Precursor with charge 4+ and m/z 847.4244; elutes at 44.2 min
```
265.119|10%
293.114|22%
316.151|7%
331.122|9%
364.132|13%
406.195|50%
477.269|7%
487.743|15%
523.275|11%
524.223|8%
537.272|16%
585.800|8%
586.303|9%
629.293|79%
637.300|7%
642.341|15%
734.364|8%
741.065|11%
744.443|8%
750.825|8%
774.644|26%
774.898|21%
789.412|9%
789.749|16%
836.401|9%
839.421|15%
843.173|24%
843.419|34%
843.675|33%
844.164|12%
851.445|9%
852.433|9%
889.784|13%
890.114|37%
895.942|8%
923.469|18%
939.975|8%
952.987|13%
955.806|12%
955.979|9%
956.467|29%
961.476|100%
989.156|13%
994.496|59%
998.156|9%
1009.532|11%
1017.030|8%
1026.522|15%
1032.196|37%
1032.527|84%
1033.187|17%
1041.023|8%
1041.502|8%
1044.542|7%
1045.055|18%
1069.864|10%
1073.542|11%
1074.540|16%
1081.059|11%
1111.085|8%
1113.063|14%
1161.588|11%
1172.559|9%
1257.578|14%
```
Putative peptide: YELVNTDWFSVLFRPSITQNHSLSFSGGGK
Chance of being right: 90%
Mods: none; Molecular formula: C155H228N40O46; Calculated monoisotopic mass: 3385.6731 Da; Share of listed intensity explained: 50%; Neutral mass: 3385.668 Da; Residues whose order the peaks leave open: Y1-E2, F9-V11, L12-H21, S22-K30
Assigned peaks:
- 265.12: a2
- 293.11: b2
- 331.12: int NTD
- 406.20: b3
- 789.41: y22³⁺
- 789.75: y22³⁺+i
- 839.42: y9
- 843.17: parent-NH3⁴⁺
- 843.42: parent-NH3⁴⁺+i
- 843.68: parent-NH3⁴⁺+2i
- 851.45: y23³⁺
- 889.78: y24³⁺
- 890.11: y24³⁺+i
- 923.47: y25³⁺
- 961.48: y26³⁺
- 994.50: y27³⁺
- 1017.03: y19²⁺
- 1032.20: y28³⁺
- 1032.53: y28³⁺+i

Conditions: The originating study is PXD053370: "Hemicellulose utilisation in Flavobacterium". The material is from Flavobacterium sp. F52. Experimental condition: strain: DSM2064 (UW101); material: whole cells; medium: minimal A medium with xyloglucan. Cleavage enzyme: trypsin. Instrument | Orbitrap Fusion.